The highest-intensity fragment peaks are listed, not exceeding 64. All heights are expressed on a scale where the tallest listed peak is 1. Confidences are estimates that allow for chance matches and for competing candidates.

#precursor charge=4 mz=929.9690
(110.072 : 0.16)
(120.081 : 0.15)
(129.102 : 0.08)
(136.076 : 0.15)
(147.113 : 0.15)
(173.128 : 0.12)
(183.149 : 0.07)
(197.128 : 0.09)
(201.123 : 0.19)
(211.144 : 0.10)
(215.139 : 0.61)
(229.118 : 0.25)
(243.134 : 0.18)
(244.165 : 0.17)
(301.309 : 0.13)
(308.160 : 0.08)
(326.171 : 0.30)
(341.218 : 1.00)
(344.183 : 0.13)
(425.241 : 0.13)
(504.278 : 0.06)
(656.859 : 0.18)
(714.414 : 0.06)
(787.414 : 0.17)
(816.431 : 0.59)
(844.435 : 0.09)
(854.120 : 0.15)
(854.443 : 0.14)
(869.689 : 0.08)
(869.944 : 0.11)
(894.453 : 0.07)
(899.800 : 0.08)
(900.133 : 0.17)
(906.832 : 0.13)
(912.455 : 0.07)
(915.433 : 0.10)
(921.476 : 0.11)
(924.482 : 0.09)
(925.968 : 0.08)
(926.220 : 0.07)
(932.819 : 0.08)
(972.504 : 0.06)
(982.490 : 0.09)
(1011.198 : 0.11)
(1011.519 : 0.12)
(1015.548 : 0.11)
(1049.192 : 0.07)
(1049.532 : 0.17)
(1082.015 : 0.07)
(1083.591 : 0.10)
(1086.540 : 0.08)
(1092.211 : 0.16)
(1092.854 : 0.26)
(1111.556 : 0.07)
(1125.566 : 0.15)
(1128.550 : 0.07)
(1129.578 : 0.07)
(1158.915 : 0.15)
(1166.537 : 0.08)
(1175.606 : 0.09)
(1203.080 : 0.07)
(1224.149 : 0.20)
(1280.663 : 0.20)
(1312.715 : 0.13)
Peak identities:
- 147.11: y1
- 244.17: y2
- 341.22: y3
- 504.28: y4
- 714.41: y6
- 1015.55: y9
- 1312.72: y12
- 656.86: y12++
- 1280.66: y23++
- 854.12: y23+++
- 899.80: y24+++
- 932.82: y25+++
- 1049.19: y28+++
- 1092.21: y29+++
- 1158.92: y31+++
- 243.13: b2
- 344.18: b3
- 1203.08: b21++
- 129.10: y1-H2O
- 326.17: b3-H2O
- 425.24: b4-H2O
- 215.14: a2
- 173.13: internal TV-CO
- 183.15: internal PL-CO
- 201.12: internal TV
- 211.14: internal PL
- 229.12: internal VE
- 110.07: imm H
- 120.08: imm F
- 136.08: imm Y
- 900.13: y24+++ isotope
- 1049.53: y28+++ isotope
Sequence: EITVEDSFVHPANEMRIGELHPSLAETPLYPPK
ID confidence: strong
Mods: none | Theoretical neutral mass: 3715.8556 Da | Bonds covered: 14 of 32 | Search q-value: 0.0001 | Protein: Leucine-rich repeat-containing protein 7 (Lrrc7, Q80TE7) | Residues: 623-655 | Taxon: Mus musculus

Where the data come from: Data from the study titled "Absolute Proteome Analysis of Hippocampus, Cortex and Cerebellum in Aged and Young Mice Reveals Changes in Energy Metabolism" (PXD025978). Taxon: Mus musculus. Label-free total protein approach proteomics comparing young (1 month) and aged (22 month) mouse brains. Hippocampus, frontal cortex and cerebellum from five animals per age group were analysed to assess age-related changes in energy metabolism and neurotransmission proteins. Sample details: strain: C57BL/10J; extract: SDS lysate, MED FASP LysC and trypsin digest. The protease used was trypsin. Which instrument and fragmentation? Q Exactive HF and HCD.